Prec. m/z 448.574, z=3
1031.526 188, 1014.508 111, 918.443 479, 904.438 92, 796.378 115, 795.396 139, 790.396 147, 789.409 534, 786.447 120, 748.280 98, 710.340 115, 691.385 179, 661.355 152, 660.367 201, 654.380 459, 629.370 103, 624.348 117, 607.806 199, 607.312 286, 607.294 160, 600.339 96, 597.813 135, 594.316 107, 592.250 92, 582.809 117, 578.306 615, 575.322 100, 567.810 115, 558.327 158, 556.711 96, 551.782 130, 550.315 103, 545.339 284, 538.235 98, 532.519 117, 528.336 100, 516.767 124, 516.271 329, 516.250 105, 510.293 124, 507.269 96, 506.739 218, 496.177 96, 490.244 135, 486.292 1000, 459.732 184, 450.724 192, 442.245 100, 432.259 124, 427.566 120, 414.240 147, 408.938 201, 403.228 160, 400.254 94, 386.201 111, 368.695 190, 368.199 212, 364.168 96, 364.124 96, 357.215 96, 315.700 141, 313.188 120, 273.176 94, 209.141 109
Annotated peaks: y4++ at 273.176, b3+ at 313.188, y6-H2O++ at 386.201, y3-H2O+ at 414.240, y3+ at 432.259, y7-H2O++ at 450.724, y7++ at 459.732, y8-H2O++ at 507.269, y8++ at 516.271, y4+ at 545.339, y9++ at 551.782, y10-NH3++ at 607.312, y5+ at 660.367, y6+ at 789.409, y7+ at 918.443, y8-NH3+ at 1014.508, y8+ at 1031.526
Plausible peptides:
#1 IQALEEDLREK [firm]
Mods: none; Theoretical neutral mass: 1342.7092 Da; Protein match: CDK5 regulatory subunit-associated protein 2 (CDK5RAP2, Q96SN8); Protein's organism: Homo sapiens; Residues the ladder does not order: I1-Q2, R9-K11

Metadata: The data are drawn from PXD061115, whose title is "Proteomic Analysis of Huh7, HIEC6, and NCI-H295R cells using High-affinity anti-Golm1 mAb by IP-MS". Species: Homo sapiens. Sample conditions: strain: HIEC-6; treatment: control IgG pull-down; extract: immunoprecipitation. Proteins were proteolysed with trypsin. Tandem mass spectra were obtained on Bruker Daltonics timsTOF series.